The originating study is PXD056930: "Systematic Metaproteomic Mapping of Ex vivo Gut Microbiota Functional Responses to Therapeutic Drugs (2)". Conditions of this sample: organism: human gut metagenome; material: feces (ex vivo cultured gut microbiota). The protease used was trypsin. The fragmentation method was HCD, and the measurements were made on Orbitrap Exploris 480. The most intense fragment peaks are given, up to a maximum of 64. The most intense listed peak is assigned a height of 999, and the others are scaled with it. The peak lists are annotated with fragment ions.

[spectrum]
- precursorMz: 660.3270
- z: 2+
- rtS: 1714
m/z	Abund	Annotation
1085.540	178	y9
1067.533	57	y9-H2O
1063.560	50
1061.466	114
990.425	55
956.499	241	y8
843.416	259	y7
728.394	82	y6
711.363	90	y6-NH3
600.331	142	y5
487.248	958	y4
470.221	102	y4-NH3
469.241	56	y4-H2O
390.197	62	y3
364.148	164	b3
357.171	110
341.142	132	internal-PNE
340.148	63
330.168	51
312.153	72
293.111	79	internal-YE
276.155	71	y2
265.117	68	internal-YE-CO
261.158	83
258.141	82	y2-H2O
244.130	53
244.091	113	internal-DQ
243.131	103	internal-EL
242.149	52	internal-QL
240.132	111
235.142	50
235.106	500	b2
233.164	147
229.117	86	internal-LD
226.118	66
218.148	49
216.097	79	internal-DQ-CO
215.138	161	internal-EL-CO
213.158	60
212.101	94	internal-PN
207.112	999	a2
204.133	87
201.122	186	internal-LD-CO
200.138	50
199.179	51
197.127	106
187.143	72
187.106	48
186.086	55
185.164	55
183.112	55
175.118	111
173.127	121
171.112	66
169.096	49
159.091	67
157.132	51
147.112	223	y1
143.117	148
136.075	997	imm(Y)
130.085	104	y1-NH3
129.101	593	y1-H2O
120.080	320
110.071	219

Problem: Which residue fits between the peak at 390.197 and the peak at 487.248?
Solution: The distance between the peaks is 97.051, which fits the residue mass of proline (P), 97.053.

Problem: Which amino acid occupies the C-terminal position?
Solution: K = lysine.

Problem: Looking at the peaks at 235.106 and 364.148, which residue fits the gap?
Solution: Subtraction gives 129.042, which matches the residue mass of glutamate (E) (129.043).

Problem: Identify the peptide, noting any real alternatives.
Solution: AYELDQLPNEK
Match confidence: secure, 99%
Other possibilities: -

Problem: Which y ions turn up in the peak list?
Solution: y1, y2, y3, y4, y5, y6, y7, y8 and y9.

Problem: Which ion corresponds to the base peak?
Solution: The peak at m/z 207.112 comes from a2, that is, the first 2 residues (AY), charge 1+, minus CO.

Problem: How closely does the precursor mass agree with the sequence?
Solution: Theoretical m/z = 660.3275, thus error = -0.8 ppm.